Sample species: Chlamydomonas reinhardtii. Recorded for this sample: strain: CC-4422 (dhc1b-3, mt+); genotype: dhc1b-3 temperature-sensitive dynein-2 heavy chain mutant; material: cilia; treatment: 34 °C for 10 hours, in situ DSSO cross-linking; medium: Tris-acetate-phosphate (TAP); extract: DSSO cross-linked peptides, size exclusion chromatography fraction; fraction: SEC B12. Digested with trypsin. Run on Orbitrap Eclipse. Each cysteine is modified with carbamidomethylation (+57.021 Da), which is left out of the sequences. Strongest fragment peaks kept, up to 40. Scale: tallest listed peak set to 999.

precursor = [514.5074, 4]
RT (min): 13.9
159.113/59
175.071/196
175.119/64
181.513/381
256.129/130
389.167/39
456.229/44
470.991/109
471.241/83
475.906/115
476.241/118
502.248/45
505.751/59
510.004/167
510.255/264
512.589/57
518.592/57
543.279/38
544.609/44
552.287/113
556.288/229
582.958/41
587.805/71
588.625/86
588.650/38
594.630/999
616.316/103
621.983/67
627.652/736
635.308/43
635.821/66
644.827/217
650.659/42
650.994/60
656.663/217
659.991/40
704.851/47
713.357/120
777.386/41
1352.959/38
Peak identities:
| m/z | ion |
|---|---|
| 175.12 | y(1) +R |
| 552.29 | y(11)²⁺ |
| 587.81 | y(12)²⁺ +A |
| 616.32 | y(13)²⁺ +G |
| 644.83 | y(14)²⁺ +G |
| 713.36 | y(15)²⁺ +H |
| 475.91 | y(15)³⁺ |
| 777.39 | y(16)²⁺ +Q |
| 518.59 | y(16)³⁺ |
| 556.29 | y(17)³⁺ +L |
| 594.63 | y(18)³⁺ +D |
| 627.65 | y(19)³⁺ +V |
| 470.99 | y(19)⁴⁺ |
| 656.66 | y(20)³⁺ +S |
| 175.07 | b(2) +SS |
| 389.17 | b(4) +VD |
| 502.25 | b(5) +L |
| 543.28 | y(11)-H2O²⁺ |
| 635.82 | y(14)-H2O²⁺ |
| 256.13 | b(3)-H2O |
| 510.00 | prec-H2O⁴⁺ |
| 510.26 | prec-NH3⁴⁺ |
| 471.24 | y(19)⁴⁺ M+1 |
| 476.24 | y(15)³⁺ M+1 |
Best candidate: SSVDLQHGGAGGSSSRPGSRR (secure, 99%)
Modified residues: none
Elemental formula: C80H135N33O31
Explained intensity: 79%
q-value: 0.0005
Protein match: Glutamine amidotransferase type-2 domain-containing protein (CHLRE_09g391171v5, A0A2K3DE63)
Position in protein: 241-261
Precursor neutral mass: 2054.000 Da